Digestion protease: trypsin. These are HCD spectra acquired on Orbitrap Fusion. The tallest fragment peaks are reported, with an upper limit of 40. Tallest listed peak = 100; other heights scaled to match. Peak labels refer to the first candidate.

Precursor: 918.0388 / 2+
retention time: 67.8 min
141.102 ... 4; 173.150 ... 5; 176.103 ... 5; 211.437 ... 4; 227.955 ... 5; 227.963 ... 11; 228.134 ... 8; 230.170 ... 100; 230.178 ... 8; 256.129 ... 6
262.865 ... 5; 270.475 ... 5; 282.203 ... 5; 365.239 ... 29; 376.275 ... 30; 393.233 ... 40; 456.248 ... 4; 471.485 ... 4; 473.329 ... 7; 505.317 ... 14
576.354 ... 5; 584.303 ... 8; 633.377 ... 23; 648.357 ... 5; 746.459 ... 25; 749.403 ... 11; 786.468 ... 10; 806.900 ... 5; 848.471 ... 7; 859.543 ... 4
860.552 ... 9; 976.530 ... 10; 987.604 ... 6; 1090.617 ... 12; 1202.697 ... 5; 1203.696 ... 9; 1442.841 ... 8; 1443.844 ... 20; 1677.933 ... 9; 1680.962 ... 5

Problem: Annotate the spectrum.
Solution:
y1 +K[+229.1629] 376.28
y2 +E 505.32
y3 +A 576.35
y4 +G 633.38
y5 +L 746.46
y6 +I 859.54
y7 +Q 987.60
y12 1442.84
b1 +[+229.1629]-Y 393.23
b4 +PAS 648.36
b5 +T 749.40
b6 +V 848.47
b7 +Q 976.53
b9 +IL 1202.70
a1 365.24
internal VQ 228.13
internal PAS 256.13
internal PASTV 456.25
internal PASTVQ 584.30
intact tag 230.17

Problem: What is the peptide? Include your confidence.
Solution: [+229.1629]-YPASTVQILGAEK[+229.1629], probability 99%